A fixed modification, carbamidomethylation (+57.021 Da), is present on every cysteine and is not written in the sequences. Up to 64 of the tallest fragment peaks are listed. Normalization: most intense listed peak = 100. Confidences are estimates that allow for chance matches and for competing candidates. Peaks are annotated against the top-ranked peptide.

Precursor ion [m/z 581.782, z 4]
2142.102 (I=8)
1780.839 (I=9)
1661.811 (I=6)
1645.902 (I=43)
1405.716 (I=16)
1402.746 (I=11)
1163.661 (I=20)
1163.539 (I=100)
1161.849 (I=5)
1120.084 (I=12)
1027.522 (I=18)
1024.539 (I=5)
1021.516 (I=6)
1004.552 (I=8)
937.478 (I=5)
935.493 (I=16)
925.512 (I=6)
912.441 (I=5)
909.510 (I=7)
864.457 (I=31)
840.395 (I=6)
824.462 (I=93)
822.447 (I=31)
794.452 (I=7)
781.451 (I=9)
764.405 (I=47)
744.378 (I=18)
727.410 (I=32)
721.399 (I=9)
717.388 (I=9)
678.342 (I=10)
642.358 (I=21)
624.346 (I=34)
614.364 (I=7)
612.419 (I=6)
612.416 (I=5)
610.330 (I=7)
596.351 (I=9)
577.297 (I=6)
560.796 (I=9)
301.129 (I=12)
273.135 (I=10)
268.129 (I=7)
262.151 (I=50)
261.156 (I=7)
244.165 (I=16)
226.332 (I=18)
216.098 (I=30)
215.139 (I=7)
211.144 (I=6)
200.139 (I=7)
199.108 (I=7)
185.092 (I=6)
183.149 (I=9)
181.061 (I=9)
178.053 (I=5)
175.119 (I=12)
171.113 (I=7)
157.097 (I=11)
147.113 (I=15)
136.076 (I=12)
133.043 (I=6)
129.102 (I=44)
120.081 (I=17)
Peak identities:
147.113 y1
781.451 y6
261.156 y6^3+
909.510 y7
1024.539 y8
1405.716 y11
840.395 y13^2+
1780.839 y14
216.098 b2
129.102 y1-H2O
120.081 Imm-F
133.043 Imm-C(cam)
Peptide matches:
1. SQTNLTNCPFHDQPHLMRK, probable
PTMs: only the fixed ones; Calculated monoisotopic mass: 2323.0950 Da; Share of listed intensity explained: 16%; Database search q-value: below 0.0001; Taxon: Rattus norvegicus; Neutral mass: 2323.099 Da

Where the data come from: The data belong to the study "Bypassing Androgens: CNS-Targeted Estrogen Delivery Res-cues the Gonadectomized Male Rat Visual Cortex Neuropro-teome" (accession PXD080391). Source species: Rattus norvegicus. Conditions of this sample: strain: Brown Norway; material: visual cortex. Proteolysis was carried out with trypsin. Analysis was carried out on Orbitrap Exploris 480.